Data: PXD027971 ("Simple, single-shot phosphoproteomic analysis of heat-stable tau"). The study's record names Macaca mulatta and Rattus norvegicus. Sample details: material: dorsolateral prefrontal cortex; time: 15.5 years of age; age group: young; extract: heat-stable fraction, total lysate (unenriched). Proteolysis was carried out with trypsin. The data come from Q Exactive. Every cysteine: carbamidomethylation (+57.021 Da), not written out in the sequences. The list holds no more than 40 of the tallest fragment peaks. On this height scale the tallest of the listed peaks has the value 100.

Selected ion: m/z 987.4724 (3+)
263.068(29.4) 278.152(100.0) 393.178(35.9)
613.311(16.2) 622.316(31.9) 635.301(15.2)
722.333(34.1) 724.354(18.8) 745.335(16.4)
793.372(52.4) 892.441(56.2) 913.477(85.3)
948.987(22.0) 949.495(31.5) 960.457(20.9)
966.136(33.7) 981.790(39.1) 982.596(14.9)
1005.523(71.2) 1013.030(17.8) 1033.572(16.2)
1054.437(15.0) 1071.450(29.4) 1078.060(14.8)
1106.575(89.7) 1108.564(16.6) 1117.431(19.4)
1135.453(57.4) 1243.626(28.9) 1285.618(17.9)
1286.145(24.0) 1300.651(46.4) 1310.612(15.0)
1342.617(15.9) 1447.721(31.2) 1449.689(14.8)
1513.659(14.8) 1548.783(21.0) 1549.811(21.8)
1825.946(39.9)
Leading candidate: DM(+15.99)QGTEEEKAPPALFGHTLVASLEDMK
Est. probability: 99%
Close rivals: nothing close
Chemical formula: C127H202N32O45S2
Matched intensity: 82%
Bond coverage: 16 of 26
Labelled peaks: 278.152 = y2, 393.178 = y3, 635.301 = y5, 722.333 = y6, 793.372 = y7, 892.441 = y8, 1005.523 = y9, 1106.575 = y10, 1243.626 = y11, 622.316 = y11++, 1300.651 = y12, 1447.721 = y13, 724.354 = y13++, 1825.946 = y17, 913.477 = y17++, 948.987 = y18++, 1013.030 = y19++, 1285.618 = y24++, 263.068 = b2, 1135.453 = b10, 1513.659 = b14, 613.311 = y11-H2O++, 1071.450 = b10-CH4SO, 1117.431 = b10-H2O, 966.136 = parent-CH4SO+++, 981.790 = parent-NH3+++, 949.495 = y18++ isotope